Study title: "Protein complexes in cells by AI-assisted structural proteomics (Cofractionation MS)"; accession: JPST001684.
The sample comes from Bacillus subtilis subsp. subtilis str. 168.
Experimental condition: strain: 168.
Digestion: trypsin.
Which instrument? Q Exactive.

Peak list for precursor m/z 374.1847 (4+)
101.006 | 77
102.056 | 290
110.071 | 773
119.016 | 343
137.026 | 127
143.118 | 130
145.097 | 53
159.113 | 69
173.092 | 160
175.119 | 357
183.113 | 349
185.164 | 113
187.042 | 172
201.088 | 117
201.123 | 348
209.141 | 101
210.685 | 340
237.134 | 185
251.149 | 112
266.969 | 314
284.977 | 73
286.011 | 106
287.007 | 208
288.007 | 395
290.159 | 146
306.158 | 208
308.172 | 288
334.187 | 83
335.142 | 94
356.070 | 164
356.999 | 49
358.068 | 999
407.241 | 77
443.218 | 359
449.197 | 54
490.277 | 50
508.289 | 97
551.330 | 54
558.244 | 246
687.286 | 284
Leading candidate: GLHVTAEVEDHMR
How sure: near certain
Elemental formula: C62H100N20O21S | Share of listed intensity explained: 40% | Neutral mass: 1492.710 Da
Assigned peaks:
101.006 | 77 <n/a>
102.056 | 290 <imm E>
110.071 | 773 <imm H>
119.016 | 343 <n/a>
137.026 | 127 <n/a>
143.118 | 130 <a2>
145.097 | 53 <n/a>
159.113 | 69 <n/a>
173.092 | 160 <n/a>
175.119 | 357 <y1>
183.113 | 349 <n/a>
185.164 | 113 <n/a>
187.042 | 172 <n/a>
201.088 | 117 <n/a>
201.123 | 348 <n/a>
209.141 | 101 <n/a>
210.685 | 340 <n/a>
237.134 | 185 <n/a>
251.149 | 112 <n/a>
266.969 | 314 <n/a>
284.977 | 73 <n/a>
286.011 | 106 <n/a>
287.007 | 208 <n/a>
288.007 | 395 <n/a>
290.159 | 146 <b3-H2O>
306.158 | 208 <y2>
308.172 | 288 <b3>
334.187 | 83 <n/a>
335.142 | 94 <y5-H2O²⁺>
356.070 | 164 <n/a>
356.999 | 49 <n/a>
358.068 | 999 <n/a>
407.241 | 77 <b4>
443.218 | 359 <y3>
449.197 | 54 <y7-H2O²⁺>
490.277 | 50 <b5-H2O>
508.289 | 97 <b5>
551.330 | 54 <n/a>
558.244 | 246 <y4>
687.286 | 284 <y5>